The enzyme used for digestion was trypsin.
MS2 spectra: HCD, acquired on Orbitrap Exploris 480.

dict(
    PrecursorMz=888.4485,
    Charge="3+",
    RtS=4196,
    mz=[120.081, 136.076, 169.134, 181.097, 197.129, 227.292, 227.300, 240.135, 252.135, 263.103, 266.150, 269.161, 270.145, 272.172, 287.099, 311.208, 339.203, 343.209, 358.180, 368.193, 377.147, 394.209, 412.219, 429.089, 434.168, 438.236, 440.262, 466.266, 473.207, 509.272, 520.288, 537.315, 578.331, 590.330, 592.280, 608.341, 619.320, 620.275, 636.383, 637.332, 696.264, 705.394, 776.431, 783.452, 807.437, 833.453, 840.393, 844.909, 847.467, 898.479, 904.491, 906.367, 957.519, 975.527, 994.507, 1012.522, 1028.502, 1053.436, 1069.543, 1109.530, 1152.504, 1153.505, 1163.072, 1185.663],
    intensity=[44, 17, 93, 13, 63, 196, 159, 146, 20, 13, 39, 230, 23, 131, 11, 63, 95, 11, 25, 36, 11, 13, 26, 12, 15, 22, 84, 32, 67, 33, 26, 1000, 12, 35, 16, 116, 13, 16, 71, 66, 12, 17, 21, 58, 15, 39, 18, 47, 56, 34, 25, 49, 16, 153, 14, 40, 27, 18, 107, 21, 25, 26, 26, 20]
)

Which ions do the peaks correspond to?
272.17 (y2 +PR); 343.21 (y3 +A); 440.26 (y4 +P); 537.32 (y5 +P); 269.16 (y5^2+); 636.38 (y6 +V); 783.45 (y7 +F); 898.48 (y8 +D); 1012.52 (y9 +N); 1069.54 (y10 +G); 844.91 (y15^2+); 1028.50 (y20^2+); 1163.07 (y23^2+ +PTA); 240.14 (b3 +AAP); 339.20 (b4 +V); 608.34 (b7 +PTA); 705.39 (b8 +P); 776.43 (b9 +A); 847.47 (b10 +A); 904.49 (b11 +G); 975.53 (b12 +A); 1185.66 (b14 +PL); 520.29 (y5-NH3); 994.51 (y9-H2O); 590.33 (b7-H2O); 957.52 (b12-H2O); 311.21 (a4); 169.13 (internal PV-CO); 197.13 (internal PV); 252.14 (internal PTA-H2O); 263.10 (internal DF); 266.15 (internal PPA); 270.15 (internal PTA); 287.10 (internal GND); 358.18 (internal PLM[Oxidation]); 368.19 (internal PAAGA); 377.15 (internal NDF); 434.17 (internal DFGN); 438.24 (internal PTAPA); 466.27 (internal PVPTA); 473.21 (internal PLM[Oxidation]D); 509.27 (internal PTAPAA); 620.28 (internal PLM[Oxidation]DF); 120.08 (F immonium)

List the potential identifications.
{"AAPVPTAPAAGAPLM[Oxidation]DFGNDFVPPAPR": "98%"}

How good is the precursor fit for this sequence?
Theory gives m/z 888.4477; the error is then +0.9 ppm.

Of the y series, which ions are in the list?
y2, y3, y4, y5, y6, y7, y8, y9, y10, y15, y20 and y23.